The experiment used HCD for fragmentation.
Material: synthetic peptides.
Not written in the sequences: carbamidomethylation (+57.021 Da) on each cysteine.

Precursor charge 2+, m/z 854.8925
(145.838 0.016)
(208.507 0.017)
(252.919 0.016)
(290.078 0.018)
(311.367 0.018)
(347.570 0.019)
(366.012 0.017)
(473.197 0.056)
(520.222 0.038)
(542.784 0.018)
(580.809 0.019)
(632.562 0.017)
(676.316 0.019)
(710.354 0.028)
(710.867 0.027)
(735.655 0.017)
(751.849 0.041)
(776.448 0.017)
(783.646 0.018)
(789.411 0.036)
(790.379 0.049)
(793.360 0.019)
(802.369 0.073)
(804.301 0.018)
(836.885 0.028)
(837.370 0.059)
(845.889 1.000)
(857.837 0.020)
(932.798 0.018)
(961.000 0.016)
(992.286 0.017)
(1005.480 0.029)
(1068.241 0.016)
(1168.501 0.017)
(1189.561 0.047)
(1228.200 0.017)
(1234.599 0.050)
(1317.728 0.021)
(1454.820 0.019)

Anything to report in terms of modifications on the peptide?
No, none.

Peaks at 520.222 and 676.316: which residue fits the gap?
The gap equals 156.094 and corresponds to arginine (R), which has a residue mass of 156.101.

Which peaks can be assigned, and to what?
520.222 y5; 676.316 y6 +R; 789.411 y7 +L; 1005.480 y9 +SE; 1234.599 y11 +TQ; 710.354 y13^2+ +GK; 790.379 y14^2+ +C; 290.078 b2 +EC; 1189.561 b10; 751.849 b13^2+ +PSE; 802.369 b14^2+ +T; 793.360 b14-H2O^2+; 845.889 prec-H2O^2+

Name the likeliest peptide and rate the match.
{"ECGKTQSELRPSETS": "99%"}